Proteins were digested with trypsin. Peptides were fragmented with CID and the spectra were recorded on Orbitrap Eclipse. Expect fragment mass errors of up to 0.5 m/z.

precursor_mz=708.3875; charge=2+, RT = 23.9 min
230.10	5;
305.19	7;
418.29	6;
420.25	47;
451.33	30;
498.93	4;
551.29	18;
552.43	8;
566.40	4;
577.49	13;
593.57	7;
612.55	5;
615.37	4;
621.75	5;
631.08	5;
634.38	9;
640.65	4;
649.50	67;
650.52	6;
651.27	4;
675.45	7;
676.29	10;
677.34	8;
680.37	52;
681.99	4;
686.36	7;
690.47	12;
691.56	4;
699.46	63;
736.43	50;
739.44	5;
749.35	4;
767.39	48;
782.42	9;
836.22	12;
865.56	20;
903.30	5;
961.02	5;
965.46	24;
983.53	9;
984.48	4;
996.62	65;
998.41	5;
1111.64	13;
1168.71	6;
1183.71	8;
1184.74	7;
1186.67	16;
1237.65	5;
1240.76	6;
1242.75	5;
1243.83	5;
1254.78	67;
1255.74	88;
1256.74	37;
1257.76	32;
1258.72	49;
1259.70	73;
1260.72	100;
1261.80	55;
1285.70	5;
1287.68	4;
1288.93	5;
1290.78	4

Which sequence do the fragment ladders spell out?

In neutral form, the 2+ precursor at m/z 708.3875 has a mass of 1414.760 Da.

y ladder, starting at 19.018 for water plus a proton, read from the C-terminus:
y1 451.33: +432.31 = K(+304.21)
y2 552.43: +101.10 = T
y3 649.50: +97.07 = P
y4 736.43: +86.93 = S
y5 865.56: +129.13 = E
y6 996.62: +131.06 = M
Step from the final y ion to the whole peptide (MH+): 419.15 = D with the terminal +304.21

b-ion series, N-terminus onward, starting at 1.007 (a proton):
b1 420.25: +419.24 = D with the terminal +304.21
b2 551.29: +131.04 = M
b3 680.37: +129.08 = E
b4 767.39: +87.02 = S
b6 965.46: +198.07 = a gap that fits P + T, or V + V (order open)
From the last b ion to the whole peptide (MH+, less water): 432.30 = K(+304.21)

Record: peptide (+304.21)-DMESPTK(+304.21), matched; mass 1414.762 Da, calculated.

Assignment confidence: high
Labelled peaks:
649.50 y3
996.62 y6
699.46 prec-18(2+)
680.37 b3
736.43 y4
767.39 b4
420.25 b1
451.33 y1
965.46 b6
865.56 y5
551.29 b2
552.43 y2
650.52 y3 isotope
739.44 a4
749.35 b4-18
498.93 y6(2+)